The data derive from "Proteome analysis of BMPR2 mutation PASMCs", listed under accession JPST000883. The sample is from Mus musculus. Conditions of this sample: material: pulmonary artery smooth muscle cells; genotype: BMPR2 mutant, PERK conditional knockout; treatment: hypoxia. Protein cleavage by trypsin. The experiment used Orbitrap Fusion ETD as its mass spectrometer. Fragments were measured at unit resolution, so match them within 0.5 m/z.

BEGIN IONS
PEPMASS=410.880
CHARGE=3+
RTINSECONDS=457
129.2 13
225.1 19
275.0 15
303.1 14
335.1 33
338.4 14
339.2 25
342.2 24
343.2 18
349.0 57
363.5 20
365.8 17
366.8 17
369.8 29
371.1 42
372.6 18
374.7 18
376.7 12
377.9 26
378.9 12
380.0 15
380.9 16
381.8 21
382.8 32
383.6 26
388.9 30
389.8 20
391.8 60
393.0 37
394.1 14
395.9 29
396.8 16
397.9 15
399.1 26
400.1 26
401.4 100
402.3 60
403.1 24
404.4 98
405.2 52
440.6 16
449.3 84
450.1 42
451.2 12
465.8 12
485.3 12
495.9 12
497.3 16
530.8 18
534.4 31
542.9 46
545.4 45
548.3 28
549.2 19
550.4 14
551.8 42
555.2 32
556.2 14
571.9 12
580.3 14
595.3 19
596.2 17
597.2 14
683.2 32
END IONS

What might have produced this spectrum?
ADRPDKVNGMK [secure]

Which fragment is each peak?
449.3 y4; 391.8 b7^2; 349.0 y9^3; 542.9 b10^2; 335.1 y3; 555.2 b5; 683.2 b6; 548.3 y5; 342.2 b6^2; 556.2 b5 13C; 580.3 y10^2

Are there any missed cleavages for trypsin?
Yes; the enzyme missed 1, after K6.

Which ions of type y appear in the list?
y3, y4, y5, y9 and y10.

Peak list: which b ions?
b5, b6, b7 and b10.

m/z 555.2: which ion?
Peak m/z 555.2 -> b5: the first 5 residues (ADRPD), charge 1+.